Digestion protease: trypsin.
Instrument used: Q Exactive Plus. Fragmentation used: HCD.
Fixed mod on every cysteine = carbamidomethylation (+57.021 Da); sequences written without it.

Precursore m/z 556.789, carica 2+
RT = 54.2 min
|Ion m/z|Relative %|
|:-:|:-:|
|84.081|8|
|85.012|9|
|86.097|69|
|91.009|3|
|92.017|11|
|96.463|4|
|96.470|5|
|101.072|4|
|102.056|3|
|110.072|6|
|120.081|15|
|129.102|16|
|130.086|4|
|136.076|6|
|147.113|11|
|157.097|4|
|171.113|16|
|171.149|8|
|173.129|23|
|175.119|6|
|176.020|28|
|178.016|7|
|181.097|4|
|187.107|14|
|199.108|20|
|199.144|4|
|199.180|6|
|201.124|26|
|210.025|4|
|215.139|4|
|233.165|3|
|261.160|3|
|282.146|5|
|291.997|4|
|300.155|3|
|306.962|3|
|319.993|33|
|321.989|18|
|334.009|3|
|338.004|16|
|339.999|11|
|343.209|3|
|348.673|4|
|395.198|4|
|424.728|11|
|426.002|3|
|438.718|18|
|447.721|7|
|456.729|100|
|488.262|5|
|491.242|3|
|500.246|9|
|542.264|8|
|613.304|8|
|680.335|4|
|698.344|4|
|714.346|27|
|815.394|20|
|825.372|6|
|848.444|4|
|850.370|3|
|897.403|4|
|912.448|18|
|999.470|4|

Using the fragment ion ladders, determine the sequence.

Taking the precursor at m/z 556.789 with its charge of 2+, we get a neutral mass of 1111.563 Da.

The y ions, taken from the C-terminus, build up from water plus a proton (19.018):
y1 147.113: +128.095 = K
y3 395.198: +248.085 = a gap (could be M(+15.99) + T, in either order)
y4 542.264: +147.066 = F
y5 613.304: +71.040 = A
y6 714.346: +101.042 = T
y7 815.394: +101.048 = T
y8 912.448: +97.054 = P
y9 999.470: +87.022 = S
The gap from the last y ion to the whole peptide (MH+) is 113.10, which corresponds to L/I

So far the sequence reads LSPTTAF<248.085>K, with masses in place of the unread parts. Read L as L or I.

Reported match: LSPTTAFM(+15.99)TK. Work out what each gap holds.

Gap 248.085 -> M(+15.99)T (248.083)
Peptide mass: 1111.558 Da (calculated).

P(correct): 0.99
Peak identities: 84.08 imm(K-NH3), 86.10 imm(L/I), 120.08 imm(F), 129.10 y1-H2O+, 130.09 y1-NH3+, 147.11 y1+, 171.11 int PT-CO, 173.13 a2+, 181.10 int PT-H2O, 199.11 int PT, 201.12 b2+, 282.15 int PTT-H2O, 300.16 int PTT, 348.67 y6-H2O++, 395.20 y3+, 424.73 y8-CH4SO++, 447.72 y8-H2O++, 456.73 y8++, 491.24 y9-H2O++, 500.25 y9++, 542.26 y4+, 613.30 y5+, 714.35 y6+, 815.39 y7+, 912.45 y8+, 999.47 y9+